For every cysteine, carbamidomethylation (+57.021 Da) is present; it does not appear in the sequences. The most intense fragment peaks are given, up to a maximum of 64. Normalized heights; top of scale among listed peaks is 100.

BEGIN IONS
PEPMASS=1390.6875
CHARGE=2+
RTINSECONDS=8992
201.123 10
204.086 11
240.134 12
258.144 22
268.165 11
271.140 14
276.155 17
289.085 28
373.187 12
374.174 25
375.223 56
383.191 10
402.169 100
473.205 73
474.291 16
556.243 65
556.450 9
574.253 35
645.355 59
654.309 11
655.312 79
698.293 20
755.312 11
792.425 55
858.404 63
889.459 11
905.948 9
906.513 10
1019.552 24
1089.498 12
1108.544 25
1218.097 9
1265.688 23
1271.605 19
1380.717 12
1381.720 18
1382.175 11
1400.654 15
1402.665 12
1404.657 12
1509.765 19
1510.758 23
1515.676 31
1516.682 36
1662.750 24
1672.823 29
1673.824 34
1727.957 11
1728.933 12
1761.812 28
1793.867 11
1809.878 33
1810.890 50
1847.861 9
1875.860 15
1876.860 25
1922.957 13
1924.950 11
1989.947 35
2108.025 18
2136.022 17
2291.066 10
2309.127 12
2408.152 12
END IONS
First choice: (ac)-MDLATVNALHYEDFVNIFGNVVEK
Confidence: very strong
PTMs: acetylation on the N-terminus
Calculated monoisotopic mass: 2779.3527 Da
Precursor mass error: +2.8 ppm
Explained intensity: 81%
Protein: 2-oxo-4-hydroxy-4-carboxy-5-ureidoimidazoline decarboxylase (PRHOXNB, E6ZIS3)
Precursor neutral mass: 2779.360 Da
Order not shown by the fragments: M1-D2, N7-A8, G19-N20, E23-K24
Annotation:
276.155,y2 +EK
375.223,y3 +V
474.291,y4 +V
645.355,y6 +GN
792.425,y7 +F
1019.552,y9 +NI
1265.688,y11 +FV
1380.717,y12 +D
1509.765,y13 +E
1672.823,y14 +Y
1809.878,y15 +H
1922.957,y16 +L
2108.025,y18 +NA
289.085,b2 +(ac)-MD
402.169,b3 +L
473.205,b4 +A
574.253,b5 +T
858.404,b8 +VNA
1108.544,b10 +LH
1271.605,b11 +Y
1400.654,b12 +E
1515.676,b13 +D
1662.750,b14 +F
1761.812,b15 +V
1875.860,b16 +N
2136.022,b18 +IF
258.144,y2-H2O
556.243,b5-H2O
655.312,b6-H2O
374.174,a3
1847.861,a16
1382.175,precursor-NH3++
201.123,internal-TV
271.140,internal-GNV
1381.720,y12 isotope
1510.758,y13 isotope
1516.682,b13 isotope
1673.824,y14 isotope
1810.890,y15 isotope
1876.860,b16 isotope

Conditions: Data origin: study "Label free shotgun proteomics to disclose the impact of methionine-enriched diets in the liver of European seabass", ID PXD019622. Taxon: Dicentrarchus labrax. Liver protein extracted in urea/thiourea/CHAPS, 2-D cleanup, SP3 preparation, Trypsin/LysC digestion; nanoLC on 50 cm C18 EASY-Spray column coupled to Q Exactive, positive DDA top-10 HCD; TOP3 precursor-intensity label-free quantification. Recorded for this sample: material: liver; time: 85 days of feeding. The protease used was trypsin. Measured on Q Exactive.